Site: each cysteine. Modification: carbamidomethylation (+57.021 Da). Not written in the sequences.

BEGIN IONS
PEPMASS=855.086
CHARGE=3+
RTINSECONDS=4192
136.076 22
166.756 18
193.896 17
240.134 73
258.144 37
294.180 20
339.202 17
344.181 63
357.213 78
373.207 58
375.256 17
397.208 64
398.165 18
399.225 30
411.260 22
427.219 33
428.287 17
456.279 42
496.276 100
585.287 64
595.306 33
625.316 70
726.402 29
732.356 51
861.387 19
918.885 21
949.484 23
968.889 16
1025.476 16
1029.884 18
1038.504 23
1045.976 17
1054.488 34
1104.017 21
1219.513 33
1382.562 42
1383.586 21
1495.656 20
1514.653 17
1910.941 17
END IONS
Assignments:
b4 357.213
b3-H2O 240.134
y5 585.287
y3 373.207
y6 732.356
y11 1382.562
b5 456.279
b3 258.144
y18²⁺ 1054.488
PTLD internal 427.219
y10 1219.513
VPTL internal 411.260
imm. Y 136.076
y19²⁺ 1104.017
y12 1495.656
y7 861.387
a5 428.287
b4-H2O 339.202
y18-NH3²⁺ 1045.976
Sequences that fit: {"GTVVVPTLDSVLYDN(deam)QEFPDPEK": 0.55, "GTVVVPTLDSVLYDNQ(deam)EFPDPEK": 0.30}
Protein's organism: Homo sapiens

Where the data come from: The sample under study is from Homo sapiens. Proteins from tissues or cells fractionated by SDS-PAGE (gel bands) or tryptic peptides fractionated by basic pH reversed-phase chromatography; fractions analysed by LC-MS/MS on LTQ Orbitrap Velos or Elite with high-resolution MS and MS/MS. The sample: clinical group: histologically normal; time: adult; material: liver; extract: basic reversed-phase peptide fractionation; method: basic reversed-phase fractionation, LTQ Orbitrap Velos; fraction: 11. Digestion enzyme: trypsin. The technique used to fragment the peptides was HCD.